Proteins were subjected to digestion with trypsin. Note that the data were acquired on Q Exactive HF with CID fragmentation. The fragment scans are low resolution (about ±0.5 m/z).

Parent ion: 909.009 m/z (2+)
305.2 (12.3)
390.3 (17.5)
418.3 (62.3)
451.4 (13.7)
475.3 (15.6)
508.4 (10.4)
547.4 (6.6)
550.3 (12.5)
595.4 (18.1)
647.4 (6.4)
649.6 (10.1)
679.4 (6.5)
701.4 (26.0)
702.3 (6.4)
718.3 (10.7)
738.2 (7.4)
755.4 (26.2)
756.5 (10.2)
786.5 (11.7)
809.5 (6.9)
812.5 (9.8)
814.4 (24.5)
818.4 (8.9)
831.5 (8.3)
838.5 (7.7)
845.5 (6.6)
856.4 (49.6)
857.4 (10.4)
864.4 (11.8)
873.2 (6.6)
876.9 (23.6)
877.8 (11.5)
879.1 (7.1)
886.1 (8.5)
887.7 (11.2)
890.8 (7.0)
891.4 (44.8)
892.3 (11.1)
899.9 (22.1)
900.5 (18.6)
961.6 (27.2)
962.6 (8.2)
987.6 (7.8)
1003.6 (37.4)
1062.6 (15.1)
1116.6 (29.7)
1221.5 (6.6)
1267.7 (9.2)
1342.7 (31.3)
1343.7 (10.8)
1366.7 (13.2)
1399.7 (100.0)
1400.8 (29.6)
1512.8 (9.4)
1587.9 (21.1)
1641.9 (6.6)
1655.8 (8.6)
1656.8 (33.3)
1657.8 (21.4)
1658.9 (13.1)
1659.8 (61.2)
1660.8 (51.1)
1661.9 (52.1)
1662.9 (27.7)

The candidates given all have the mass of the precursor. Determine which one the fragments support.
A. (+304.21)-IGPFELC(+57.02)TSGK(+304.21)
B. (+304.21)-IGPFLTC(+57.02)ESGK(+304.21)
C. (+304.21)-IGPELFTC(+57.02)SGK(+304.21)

Best fit: C
Ion types: b and y; matched: 10 for A, 8 for B and 16 for C.

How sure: high
Fragment assignments: {"390.3": "a1", "418.3": "b1", "451.4": "y1", "475.3": "b2", "508.4": "y2", "595.4": "y3", "701.4": "b4", "702.3": "b4 13C", "755.4": "y4", "756.5": "y4 13C", "786.5": "a5", "814.4": "b5", "838.5": "y5-H2O", "856.4": "y5", "857.4": "y5 13C", "899.9": "prec-H2O^2", "961.6": "b6", "962.6": "b6 13C", "1003.6": "y6", "1062.6": "b7", "1116.6": "y7", "1342.7": "y9", "1343.7": "y9 13C", "1366.7": "b10", "1399.7": "y10", "1400.8": "y10 13C"}